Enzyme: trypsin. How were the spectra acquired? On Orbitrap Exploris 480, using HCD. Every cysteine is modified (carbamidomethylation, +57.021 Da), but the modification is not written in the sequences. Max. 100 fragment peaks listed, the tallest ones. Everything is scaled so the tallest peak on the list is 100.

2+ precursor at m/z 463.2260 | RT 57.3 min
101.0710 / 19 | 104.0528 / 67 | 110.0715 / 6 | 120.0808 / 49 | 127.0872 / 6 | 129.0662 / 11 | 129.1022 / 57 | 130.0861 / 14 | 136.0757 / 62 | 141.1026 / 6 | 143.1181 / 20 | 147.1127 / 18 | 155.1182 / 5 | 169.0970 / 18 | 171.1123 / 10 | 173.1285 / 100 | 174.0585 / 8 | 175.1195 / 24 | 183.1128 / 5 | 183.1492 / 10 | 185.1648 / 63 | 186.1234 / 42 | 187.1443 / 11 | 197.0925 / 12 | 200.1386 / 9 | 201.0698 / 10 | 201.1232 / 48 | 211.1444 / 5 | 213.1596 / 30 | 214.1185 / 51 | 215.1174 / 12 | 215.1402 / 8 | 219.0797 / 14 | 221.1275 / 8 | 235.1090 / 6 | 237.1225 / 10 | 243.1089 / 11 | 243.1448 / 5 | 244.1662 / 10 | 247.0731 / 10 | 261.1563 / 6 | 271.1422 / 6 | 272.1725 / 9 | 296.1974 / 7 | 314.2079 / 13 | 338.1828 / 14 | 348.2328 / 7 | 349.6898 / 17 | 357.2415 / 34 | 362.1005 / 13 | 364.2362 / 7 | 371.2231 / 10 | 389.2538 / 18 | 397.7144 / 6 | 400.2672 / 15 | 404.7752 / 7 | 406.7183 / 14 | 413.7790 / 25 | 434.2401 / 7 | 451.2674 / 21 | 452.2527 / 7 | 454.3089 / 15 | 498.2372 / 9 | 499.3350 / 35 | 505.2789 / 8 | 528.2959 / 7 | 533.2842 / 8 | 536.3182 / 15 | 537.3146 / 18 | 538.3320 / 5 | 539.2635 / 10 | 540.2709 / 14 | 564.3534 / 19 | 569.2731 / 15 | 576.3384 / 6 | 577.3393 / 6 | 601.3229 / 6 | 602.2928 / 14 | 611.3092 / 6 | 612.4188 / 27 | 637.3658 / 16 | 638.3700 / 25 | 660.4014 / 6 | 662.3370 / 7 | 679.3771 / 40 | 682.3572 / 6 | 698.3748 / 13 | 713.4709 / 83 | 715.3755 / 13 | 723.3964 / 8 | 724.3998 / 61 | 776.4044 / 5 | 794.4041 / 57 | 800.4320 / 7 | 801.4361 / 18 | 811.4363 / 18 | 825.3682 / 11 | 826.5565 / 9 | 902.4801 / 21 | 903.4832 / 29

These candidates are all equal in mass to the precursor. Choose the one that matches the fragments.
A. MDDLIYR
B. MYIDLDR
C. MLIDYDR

A; MDDLIYR. Matching b and y ions: 8 for A, 2 for B and 2 for C.

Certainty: 99%
Interpreted peaks: 104.0528 imm M; 136.0757 imm Y; 175.1195 y_1; 219.0797 a_2; 247.0731 b_2; 338.1828 y_2; 362.1005 b_3; 434.2401 y_3-NH3; 451.2674 y_3; 564.3534 y_4; 679.3771 y_5; 776.4044 y_6-H2O; 794.4041 y_6
Likely also present: VNVGLTYTFGGKK, 3+, precursor 461.93. Ions: 147.1127 y_1; 214.1185 b_2; 389.2538 y_4; 536.3182 y_5; 637.3658 y_6; 800.4320 y_7